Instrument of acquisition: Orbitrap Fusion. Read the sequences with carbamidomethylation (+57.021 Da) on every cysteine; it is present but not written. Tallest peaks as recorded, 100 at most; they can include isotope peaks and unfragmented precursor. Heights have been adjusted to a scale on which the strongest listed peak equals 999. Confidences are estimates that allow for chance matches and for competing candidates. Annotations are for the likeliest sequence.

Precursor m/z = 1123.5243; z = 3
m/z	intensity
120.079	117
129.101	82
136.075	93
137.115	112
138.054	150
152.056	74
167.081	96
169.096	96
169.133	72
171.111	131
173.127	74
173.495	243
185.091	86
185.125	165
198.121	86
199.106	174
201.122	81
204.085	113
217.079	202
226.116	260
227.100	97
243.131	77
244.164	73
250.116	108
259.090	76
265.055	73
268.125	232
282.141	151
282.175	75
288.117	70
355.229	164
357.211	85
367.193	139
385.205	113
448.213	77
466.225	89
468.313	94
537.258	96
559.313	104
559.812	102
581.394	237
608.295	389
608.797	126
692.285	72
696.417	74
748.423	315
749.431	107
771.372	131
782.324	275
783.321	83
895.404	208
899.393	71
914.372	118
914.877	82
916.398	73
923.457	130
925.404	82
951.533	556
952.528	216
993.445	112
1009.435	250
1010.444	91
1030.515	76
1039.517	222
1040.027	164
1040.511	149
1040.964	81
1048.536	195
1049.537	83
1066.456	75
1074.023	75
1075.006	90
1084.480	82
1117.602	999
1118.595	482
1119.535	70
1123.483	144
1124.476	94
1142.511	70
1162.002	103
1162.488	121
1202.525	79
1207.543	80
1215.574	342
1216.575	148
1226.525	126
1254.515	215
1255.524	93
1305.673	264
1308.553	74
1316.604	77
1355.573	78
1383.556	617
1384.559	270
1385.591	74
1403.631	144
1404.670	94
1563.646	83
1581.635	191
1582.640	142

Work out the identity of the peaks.
mz,ion
185.13,y1
355.23,y3
468.31,y4
581.39,y5
696.42,y6
951.53,y9
1215.57,y11
608.30,y11(2+)
1316.60,y12
1403.63,y13
993.45,y19(2+)
282.14,b2
466.23,b4
782.32,b7
895.40,b8
448.21,b8(2+)
1009.44,b9
1066.46,b10
1254.52,b12
1383.56,b13
692.29,b13(2+)
1581.64,b15
1117.60,y11-H3PO4
559.31,y11-H3PO4(2+)
1305.67,y13-H3PO4
268.13,b5-H2O(2+)
1563.65,b15-H2O
925.40,b18-NH3(2+)
1385.59,b27-H2O(2+)
1226.53,a12
1355.57,a13
167.08,int PS-H2O
171.11,int LG
173.13,int TV-CO
185.09,int PS
199.11,int PT
201.12,int TV
227.10,int EP
265.06,int PS[Phospho]
385.21,int PSTV
559.81,y11-H3PO4(2+) 13C
608.80,y11(2+) 13C
783.32,b7 13C
952.53,y9 13C
1010.44,b9 13C
1118.60,y11-H3PO4 13C
1216.58,y11 13C
1255.52,b12 13C
1384.56,b13 13C
1582.64,b15 13C

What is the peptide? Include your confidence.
{"R[Label:13C(6)15N(4)]DPSSNDINGGMEPTPSTVSTPS[Phospho]PSADLLGLR[Label:13C(6)15N(4)]": "near certain"}